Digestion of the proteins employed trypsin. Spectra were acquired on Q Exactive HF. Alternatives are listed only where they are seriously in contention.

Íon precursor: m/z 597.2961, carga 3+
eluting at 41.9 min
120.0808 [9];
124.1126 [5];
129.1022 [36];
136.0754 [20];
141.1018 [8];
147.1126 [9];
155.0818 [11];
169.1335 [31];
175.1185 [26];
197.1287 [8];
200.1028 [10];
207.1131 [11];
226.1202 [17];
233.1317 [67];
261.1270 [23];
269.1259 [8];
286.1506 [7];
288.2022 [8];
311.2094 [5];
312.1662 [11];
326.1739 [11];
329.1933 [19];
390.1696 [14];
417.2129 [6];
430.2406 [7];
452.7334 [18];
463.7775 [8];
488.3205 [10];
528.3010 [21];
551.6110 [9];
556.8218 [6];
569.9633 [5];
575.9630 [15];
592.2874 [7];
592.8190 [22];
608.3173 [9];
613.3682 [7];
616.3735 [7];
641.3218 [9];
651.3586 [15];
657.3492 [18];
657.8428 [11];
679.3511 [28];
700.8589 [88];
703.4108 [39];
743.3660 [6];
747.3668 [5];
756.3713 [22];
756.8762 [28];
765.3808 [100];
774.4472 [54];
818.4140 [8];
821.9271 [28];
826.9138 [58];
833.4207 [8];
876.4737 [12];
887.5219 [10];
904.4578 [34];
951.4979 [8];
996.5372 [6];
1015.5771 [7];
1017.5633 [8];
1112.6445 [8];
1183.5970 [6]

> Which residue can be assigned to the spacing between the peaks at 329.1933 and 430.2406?
The residue mass of threonine (T) is 101.0477, which matches the gap of 101.0473.

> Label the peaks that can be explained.
765.3808: y13++; 700.8589: y12++; 233.1317: a2; 821.9271: y14++; 756.8762: y13-H2O++ isotope; 175.1185: y1; 261.1270: b2; 756.3713: y13-H2O++; 592.8190: y10++; 528.3010: y9++; 329.1933: y3; 657.3492: y11++; 575.9630: parent-CH4SO+++; 390.1696: b3; 312.1662: y3-NH3; 207.1131: y4-NH3++; 155.0818: int(PG); 197.1287: b2-CH4SO; 463.7775: y8++; 430.2406: y4; 286.1506: int(ER)

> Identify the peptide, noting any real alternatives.
M[Oxidation]LESEEERLNITPGR, probability 0.99

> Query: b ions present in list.
b2 and b3.

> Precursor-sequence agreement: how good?
The expected m/z is 597.2965, making the error -0.6 ppm.

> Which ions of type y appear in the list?
y1, y3, y4, y8, y9, y10, y11, y12, y13 and y14.